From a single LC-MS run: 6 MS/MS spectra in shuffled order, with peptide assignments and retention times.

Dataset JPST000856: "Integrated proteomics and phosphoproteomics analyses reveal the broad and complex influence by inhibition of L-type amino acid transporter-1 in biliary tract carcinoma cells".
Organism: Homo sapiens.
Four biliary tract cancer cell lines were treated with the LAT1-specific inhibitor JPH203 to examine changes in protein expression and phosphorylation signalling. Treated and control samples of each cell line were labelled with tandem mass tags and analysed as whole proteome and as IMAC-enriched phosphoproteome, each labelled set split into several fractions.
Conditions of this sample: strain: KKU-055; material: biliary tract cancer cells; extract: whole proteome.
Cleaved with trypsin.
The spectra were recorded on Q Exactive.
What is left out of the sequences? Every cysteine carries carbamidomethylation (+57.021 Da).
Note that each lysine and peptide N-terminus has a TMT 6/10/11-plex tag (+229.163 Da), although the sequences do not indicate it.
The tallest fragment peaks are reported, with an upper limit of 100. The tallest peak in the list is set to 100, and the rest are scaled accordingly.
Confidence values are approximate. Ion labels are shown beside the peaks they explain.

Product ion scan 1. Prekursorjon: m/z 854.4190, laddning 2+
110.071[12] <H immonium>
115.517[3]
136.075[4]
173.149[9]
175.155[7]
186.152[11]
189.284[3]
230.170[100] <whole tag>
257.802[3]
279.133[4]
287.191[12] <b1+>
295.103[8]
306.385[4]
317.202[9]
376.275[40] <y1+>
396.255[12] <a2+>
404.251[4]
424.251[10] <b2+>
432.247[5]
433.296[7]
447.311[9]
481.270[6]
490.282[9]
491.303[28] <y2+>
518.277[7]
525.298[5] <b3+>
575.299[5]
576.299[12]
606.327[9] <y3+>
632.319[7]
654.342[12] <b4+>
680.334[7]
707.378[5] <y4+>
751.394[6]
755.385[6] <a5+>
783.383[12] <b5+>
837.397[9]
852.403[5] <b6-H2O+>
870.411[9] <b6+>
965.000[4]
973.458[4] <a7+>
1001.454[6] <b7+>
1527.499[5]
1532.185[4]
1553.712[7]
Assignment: GHTEESMTDDK (99%)
tR = 47.7 min

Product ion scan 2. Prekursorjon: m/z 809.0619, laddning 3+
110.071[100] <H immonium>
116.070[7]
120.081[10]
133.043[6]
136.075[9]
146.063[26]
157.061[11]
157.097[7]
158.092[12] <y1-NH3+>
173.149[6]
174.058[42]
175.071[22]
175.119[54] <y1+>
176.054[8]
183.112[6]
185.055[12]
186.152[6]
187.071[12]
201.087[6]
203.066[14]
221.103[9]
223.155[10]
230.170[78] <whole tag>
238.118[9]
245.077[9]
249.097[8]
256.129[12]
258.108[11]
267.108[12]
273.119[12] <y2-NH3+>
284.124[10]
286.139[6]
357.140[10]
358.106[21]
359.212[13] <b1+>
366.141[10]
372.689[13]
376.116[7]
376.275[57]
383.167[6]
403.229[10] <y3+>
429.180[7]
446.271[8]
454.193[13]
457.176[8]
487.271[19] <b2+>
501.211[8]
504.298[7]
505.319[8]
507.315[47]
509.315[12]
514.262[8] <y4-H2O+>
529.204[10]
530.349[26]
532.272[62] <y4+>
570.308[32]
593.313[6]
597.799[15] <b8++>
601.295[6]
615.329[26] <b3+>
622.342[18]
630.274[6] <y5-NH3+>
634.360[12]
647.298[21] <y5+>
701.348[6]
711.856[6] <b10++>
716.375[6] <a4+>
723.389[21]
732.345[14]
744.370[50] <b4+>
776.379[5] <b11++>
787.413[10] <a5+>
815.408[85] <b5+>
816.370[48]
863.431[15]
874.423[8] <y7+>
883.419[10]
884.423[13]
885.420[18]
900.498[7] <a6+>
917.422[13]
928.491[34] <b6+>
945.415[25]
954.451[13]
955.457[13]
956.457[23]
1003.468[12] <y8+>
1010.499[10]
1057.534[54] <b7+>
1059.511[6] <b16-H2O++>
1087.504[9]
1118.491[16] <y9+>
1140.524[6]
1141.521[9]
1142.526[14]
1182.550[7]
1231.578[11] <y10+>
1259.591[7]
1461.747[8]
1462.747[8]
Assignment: EQQEAIEHIDEVQN(deam)EIDR (99%)
tR = 87.5 min

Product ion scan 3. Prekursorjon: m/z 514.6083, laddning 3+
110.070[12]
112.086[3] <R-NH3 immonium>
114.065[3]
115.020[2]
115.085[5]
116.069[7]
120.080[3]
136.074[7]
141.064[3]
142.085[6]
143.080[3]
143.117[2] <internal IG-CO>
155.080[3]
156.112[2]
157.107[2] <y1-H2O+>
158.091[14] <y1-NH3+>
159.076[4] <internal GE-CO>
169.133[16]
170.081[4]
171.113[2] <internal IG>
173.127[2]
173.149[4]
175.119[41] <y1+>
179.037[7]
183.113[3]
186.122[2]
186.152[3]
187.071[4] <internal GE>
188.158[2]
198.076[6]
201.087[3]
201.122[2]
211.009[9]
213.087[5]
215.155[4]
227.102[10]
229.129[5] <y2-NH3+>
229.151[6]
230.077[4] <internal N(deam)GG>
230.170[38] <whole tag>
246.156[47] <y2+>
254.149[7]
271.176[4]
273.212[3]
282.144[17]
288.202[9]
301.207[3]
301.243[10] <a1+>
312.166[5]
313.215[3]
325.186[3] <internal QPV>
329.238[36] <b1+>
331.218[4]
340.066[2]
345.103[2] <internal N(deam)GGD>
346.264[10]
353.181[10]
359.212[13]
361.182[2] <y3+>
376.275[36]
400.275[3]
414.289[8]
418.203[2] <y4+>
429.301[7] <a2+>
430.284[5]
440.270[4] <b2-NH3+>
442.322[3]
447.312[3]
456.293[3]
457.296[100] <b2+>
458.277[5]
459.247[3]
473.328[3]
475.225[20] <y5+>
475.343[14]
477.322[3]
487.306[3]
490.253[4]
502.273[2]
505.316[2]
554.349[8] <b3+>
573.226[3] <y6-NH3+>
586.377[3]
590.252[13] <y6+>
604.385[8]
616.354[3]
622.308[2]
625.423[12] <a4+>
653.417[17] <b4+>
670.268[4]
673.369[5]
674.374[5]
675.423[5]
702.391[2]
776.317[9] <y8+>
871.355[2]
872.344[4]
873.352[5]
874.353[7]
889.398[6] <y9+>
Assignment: VQPVIGEN(deam)GGDAR (99%)
tR = 69.0 min

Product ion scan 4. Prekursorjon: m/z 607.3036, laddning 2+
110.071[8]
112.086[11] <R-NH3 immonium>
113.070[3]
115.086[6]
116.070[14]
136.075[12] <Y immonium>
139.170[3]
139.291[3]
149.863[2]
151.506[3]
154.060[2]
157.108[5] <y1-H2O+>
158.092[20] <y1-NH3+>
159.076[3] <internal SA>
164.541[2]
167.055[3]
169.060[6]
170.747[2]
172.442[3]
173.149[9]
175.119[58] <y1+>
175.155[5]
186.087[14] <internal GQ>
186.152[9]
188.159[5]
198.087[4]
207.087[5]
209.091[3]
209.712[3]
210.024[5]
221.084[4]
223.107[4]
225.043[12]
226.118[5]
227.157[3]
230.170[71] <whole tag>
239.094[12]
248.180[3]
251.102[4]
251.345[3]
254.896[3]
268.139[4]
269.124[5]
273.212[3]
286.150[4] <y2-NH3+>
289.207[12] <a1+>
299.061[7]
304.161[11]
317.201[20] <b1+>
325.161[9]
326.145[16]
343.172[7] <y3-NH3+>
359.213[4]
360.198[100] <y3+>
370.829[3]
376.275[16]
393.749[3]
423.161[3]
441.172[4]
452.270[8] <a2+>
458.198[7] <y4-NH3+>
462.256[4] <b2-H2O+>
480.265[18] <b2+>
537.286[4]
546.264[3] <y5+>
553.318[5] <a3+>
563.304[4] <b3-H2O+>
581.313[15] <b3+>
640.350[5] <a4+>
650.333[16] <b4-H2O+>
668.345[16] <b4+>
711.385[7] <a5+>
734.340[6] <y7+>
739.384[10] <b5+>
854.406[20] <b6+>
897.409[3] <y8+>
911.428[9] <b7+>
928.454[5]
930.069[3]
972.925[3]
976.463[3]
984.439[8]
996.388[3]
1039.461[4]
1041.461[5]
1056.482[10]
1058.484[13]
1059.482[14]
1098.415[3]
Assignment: SYTSADGQR (99%)
tR = 40.1 min

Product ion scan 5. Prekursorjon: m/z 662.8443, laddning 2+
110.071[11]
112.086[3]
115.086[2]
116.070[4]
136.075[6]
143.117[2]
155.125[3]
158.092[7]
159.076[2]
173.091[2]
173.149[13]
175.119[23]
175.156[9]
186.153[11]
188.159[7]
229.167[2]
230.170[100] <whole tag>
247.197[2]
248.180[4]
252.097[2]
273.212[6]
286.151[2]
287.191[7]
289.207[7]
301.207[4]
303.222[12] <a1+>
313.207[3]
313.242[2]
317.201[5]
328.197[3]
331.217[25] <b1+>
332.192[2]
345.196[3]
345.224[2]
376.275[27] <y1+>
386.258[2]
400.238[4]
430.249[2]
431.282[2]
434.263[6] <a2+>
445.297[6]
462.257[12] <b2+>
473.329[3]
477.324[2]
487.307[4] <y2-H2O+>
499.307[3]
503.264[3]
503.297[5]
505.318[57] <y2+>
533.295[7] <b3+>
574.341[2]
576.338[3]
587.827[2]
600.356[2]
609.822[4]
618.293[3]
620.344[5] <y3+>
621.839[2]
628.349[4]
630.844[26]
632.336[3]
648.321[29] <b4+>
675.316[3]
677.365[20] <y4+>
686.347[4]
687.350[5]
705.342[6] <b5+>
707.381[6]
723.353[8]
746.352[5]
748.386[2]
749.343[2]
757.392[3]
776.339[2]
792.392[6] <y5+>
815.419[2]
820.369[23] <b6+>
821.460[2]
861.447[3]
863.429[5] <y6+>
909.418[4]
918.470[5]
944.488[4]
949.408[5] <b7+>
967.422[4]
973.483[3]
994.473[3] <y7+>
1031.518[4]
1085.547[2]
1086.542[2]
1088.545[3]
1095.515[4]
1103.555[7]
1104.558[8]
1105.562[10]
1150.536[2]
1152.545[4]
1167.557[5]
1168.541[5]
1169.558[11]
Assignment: TMADGN(deam)EK (99%)
tR = 53.8 min

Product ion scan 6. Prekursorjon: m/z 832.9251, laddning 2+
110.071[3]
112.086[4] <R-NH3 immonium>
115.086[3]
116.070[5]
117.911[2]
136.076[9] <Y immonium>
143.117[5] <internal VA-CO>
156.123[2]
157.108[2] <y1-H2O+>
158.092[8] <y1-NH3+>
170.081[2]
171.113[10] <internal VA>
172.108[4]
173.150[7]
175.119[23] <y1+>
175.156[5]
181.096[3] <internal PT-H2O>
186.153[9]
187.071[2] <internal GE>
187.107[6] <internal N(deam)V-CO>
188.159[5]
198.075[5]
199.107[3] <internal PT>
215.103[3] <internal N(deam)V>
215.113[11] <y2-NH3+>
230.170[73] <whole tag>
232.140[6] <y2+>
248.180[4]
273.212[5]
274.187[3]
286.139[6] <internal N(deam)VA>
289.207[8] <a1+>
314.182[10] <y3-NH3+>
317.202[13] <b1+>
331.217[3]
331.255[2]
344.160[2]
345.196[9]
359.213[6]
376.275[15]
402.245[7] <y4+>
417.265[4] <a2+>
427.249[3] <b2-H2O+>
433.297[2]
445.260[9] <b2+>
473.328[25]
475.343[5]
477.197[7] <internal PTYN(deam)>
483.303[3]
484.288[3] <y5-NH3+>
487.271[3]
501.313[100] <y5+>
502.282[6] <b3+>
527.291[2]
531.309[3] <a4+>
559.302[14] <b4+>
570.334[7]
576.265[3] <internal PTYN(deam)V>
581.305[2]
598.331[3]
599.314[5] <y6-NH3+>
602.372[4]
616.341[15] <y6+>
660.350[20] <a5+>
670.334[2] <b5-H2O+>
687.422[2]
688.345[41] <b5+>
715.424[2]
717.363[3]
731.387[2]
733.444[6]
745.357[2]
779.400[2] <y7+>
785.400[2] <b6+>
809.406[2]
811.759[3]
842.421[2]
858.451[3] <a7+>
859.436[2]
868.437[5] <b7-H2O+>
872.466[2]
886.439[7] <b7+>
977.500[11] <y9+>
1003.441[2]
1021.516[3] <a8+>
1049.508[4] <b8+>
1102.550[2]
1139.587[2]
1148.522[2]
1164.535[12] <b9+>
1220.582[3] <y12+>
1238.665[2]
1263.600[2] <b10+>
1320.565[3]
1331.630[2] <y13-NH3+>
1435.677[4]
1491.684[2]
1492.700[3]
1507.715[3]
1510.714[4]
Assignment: SQGGEPTYN(deam)VAVGR (99%)
tR = 65.2 min